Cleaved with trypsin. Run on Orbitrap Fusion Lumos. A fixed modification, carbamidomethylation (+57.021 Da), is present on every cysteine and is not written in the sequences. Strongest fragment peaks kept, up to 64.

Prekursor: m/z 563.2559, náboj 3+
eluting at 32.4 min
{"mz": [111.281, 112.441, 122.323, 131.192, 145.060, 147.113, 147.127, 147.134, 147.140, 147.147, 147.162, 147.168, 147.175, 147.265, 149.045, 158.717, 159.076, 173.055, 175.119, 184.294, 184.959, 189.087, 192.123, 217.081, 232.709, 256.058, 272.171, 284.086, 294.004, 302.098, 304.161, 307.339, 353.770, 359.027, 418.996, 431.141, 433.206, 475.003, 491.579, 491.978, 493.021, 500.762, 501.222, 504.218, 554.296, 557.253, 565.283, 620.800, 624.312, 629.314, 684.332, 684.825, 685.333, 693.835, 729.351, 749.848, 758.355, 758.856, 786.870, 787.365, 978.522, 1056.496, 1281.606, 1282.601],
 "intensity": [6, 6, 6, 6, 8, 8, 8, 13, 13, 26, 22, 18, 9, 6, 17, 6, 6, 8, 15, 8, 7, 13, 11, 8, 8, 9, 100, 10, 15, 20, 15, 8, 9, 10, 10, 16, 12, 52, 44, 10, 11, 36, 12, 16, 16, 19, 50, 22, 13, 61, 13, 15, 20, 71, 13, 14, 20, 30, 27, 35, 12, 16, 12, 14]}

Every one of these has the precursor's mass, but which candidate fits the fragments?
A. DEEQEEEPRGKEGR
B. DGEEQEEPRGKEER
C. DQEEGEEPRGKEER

It is B, DGEEQEEPRGKEER. How many b and y ions match? 2 for A, 12 for B and 6 for C.

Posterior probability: 99%
Marked peaks: 145.060 = a2; 173.055 = b2; 175.119 = y1; 284.086 = b3-H2O; 302.098 = b3; 304.161 = y2; 431.141 = b4; 433.206 = y3; 500.762 = y8(2+); 557.253 = prec-H2O(3+); 565.283 = y9(2+); 620.800 = y10-NH3(2+); 629.314 = y10(2+); 684.825 = y11-H2O(2+); 685.333 = y11-H2O(2+) iso1; 693.835 = y11(2+); 749.848 = y12-NH3(2+); 758.355 = y12(2+); 758.856 = y12(2+) iso1; 786.870 = y13(2+); 787.365 = y13(2+) iso1